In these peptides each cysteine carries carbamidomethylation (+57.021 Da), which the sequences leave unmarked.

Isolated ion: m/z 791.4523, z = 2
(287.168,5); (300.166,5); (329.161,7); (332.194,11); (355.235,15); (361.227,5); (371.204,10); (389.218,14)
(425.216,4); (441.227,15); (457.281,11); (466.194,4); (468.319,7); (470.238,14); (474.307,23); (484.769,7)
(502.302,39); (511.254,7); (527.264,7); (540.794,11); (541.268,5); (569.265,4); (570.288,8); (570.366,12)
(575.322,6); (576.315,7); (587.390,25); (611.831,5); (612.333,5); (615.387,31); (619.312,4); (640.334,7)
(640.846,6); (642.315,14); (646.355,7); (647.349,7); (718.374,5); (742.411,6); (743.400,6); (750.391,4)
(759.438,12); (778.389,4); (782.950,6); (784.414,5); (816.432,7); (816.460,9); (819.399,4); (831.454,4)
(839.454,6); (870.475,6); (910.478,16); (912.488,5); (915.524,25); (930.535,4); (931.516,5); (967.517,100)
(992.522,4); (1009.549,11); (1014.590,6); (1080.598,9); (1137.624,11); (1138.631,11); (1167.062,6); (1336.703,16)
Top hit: IAFLGLPGAPEVELR - 90%
Theoretical neutral mass: 1580.8926 Da; Error: -1.6 ppm; Protein's organism: Caulobacter vibrioides; Neutral mass: 1580.890 Da
Interpreted peaks: 332.194: b3 | 389.218: int. AFLG | 474.307: a5 | 502.302: b5 | 587.390: a6 | 615.387: b6 | 742.411: y6 | 782.950: precursor-NH3++ | 870.475: y8 | 967.517: y9 | 1080.598: y10 | 1137.624: y11 | 1138.631: y11 iso1

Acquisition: Organism: Caulobacter vibrioides NA1000. Conditions of this sample: strain: NA1000; material: whole cells. Digestion of the proteins employed trypsin. Data acquired on timsTOF Pro.